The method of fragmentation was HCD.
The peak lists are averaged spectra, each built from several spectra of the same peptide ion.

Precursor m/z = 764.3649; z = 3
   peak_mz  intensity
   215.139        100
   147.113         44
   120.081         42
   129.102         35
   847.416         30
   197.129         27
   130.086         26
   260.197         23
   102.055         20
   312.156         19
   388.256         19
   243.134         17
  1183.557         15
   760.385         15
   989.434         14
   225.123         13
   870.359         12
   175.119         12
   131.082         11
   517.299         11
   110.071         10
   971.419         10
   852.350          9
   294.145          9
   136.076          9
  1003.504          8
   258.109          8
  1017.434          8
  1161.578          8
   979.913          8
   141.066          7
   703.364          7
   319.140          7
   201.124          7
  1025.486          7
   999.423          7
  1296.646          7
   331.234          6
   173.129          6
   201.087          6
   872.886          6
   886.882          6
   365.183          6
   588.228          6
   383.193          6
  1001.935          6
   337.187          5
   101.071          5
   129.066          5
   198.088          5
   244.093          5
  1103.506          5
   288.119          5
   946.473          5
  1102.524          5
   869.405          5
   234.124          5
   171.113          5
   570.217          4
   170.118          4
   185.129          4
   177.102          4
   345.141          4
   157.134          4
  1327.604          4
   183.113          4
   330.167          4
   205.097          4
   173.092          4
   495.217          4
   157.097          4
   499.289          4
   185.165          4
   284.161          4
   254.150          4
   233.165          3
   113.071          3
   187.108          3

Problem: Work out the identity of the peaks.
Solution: 101.071 int. GA-CO; 102.055 a1; 120.081 imm. F; 129.066 int. GA; 129.102 y1-H2O; 130.086 y1-NH3; 147.113 y1; 157.097 int. GV; 157.134 int. AL-CO; 171.113 int. IG; 173.129 int. LS-CO; 177.102 int. GF-CO; 183.113 int. LS-H2O; 185.129 int. AL; 187.108 int. VS; 201.124 int. LS; 205.097 int. GF; 215.139 a2; 225.123 b2-H2O; 243.134 b2; 244.093 int. GGE; 258.109 int. EGA; 260.197 y2; 312.156 b3-H2O; 319.140 int. GFN; 330.167 b3; 331.234 y3; 383.193 b4-H2O; 388.256 y4; 499.289 y5-H2O; 517.299 y5; 703.364 y7; 760.385 y8; 847.416 y9; 852.350 b8-H2O; 870.359 b8; 989.434 a9; 999.423 b9-H2O; 1003.504 y11; 1017.434 b9; 1161.578 y13; 1327.604 b13-H2O

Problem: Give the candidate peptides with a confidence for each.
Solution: {"ELSAEGFNFIGTGVSGGEEGALK, carrying a sodium ion in place of a proton (+21.982 Da) at an undetermined site": "very strong, 99%"}

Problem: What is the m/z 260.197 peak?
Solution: The peak at m/z 260.197 comes from y2, that is, the last 2 residues (LK), charge 1+.

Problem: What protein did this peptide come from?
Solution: 6-phosphogluconate dehydrogenase, decarboxylating (gnd, P00350), residues 114 to 136.

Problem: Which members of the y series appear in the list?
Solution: y1, y2, y3, y4, y5, y7, y8, y9, y11 and y13.

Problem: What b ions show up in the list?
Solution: b2, b3, b8 and b9.